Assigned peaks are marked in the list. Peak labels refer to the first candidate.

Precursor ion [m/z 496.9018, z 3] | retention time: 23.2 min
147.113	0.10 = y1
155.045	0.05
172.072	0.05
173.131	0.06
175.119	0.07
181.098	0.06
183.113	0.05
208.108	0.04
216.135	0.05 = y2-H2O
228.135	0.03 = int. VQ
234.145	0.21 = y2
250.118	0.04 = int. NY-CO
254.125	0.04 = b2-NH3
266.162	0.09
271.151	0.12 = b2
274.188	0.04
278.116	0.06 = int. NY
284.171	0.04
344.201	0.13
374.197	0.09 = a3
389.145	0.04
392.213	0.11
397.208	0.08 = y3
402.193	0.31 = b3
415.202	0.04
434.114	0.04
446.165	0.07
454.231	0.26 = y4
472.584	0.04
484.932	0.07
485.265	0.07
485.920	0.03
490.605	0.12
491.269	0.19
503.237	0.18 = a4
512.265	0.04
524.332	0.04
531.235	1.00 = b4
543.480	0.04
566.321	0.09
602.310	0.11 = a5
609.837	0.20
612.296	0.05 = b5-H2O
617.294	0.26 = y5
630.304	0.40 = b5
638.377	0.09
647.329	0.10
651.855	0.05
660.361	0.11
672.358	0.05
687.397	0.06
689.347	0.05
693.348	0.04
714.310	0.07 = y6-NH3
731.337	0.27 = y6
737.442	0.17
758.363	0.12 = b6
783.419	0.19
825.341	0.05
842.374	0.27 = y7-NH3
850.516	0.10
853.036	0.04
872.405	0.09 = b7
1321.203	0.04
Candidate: RNMEVQNYGYSK (high, 99%)
Modifications: none
Elemental formula: C63H97N19O21S
Error: +0.6 ppm
Cleavages seen: 10 of 11
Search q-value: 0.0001
Measured neutral mass: 1487.684 Da
Residues whose order the peaks leave open: R1-N2

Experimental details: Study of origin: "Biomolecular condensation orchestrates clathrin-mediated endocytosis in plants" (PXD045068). Species of origin: Arabidopsis thaliana. Sample conditions: strain: PSB-D; material: cell suspension culture. enzyme=trypsin. MS instrument: Q Exactive.